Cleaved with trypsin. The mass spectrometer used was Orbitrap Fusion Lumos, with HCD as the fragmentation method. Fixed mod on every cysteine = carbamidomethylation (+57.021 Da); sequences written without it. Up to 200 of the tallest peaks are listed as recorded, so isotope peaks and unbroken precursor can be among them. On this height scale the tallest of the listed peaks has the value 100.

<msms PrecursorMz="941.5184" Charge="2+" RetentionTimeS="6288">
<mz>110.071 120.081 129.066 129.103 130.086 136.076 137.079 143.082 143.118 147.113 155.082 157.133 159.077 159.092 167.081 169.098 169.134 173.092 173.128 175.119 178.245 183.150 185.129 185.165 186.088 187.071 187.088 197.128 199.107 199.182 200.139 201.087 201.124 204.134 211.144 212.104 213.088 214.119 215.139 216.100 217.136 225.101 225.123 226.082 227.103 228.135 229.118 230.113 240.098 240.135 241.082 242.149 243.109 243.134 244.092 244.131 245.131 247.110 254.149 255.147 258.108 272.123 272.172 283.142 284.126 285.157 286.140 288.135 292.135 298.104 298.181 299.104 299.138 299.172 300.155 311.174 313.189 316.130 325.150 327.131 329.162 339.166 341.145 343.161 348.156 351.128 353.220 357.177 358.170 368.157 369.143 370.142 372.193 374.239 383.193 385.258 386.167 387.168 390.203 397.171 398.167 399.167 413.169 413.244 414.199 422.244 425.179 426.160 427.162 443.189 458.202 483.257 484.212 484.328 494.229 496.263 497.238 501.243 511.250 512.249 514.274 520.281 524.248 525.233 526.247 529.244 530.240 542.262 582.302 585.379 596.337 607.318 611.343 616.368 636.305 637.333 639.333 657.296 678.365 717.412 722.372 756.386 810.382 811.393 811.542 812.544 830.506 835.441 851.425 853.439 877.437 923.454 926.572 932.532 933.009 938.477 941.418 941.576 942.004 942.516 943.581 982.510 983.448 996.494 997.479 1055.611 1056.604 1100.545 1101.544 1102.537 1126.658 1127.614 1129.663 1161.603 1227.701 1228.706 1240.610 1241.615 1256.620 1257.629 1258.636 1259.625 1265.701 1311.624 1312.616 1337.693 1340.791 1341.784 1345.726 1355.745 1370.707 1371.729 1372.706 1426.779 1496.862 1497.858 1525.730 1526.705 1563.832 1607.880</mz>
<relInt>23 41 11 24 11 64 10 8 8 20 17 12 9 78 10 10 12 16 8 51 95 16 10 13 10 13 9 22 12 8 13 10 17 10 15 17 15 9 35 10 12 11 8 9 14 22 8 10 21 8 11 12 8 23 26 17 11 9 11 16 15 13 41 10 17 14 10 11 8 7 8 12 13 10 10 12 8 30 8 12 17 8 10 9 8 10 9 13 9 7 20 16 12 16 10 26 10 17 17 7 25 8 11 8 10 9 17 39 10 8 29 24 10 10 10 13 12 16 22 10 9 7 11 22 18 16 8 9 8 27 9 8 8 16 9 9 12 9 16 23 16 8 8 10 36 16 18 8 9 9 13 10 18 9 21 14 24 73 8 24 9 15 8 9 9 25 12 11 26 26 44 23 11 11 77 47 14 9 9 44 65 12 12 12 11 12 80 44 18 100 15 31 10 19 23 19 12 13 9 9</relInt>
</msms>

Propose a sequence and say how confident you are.
QEQGVLTAEDLITVLPR
Certainty: 99%

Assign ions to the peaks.
175.119 → y(1)
230.113 → a(2)
240.098 → b(2)-H2O
241.082 → b(2)-NH3
255.147 → y(2)-NH3
258.108 → b(2)
272.172 → y(2)
285.157 → QGV internal
358.170 → a(3)
368.157 → b(3)-H2O
369.143 → b(3)-NH3
385.258 → y(3)
386.167 → b(3)
414.199 → EQGV internal
425.179 → b(4)-H2O
426.160 → b(4)-NH3
427.162 → b(4)-NH3 M+1
443.189 → b(4)
484.328 → y(4)
524.248 → b(5)-H2O
525.233 → b(5)-NH3
542.262 → b(5)
585.379 → y(5)
637.333 → b(6)-H2O
756.386 → b(7)
811.542 → y(7)
812.544 → y(7) M+1
926.572 → y(8)
933.009 → p-NH3(2+)
1055.611 → y(9)
1126.658 → y(10)
1227.701 → y(11)
1228.706 → y(11) M+1
1340.791 → y(12)
1341.784 → y(12) M+1
1496.862 → y(14)
1497.858 → y(14) M+1
Apparently also in the isolation window: AAWEAPEGELLTLEGLGK (2+), giving b(2) 143.082, y(1) 147.113, y(2) 204.134, b(3) 329.162, y(4) 374.239, b(4) 458.202, b(5) 529.244, y(6) 616.368, y(7) 717.412, y(8) 830.506, y(9) 943.581, y(13) 1355.745, y(14) 1426.779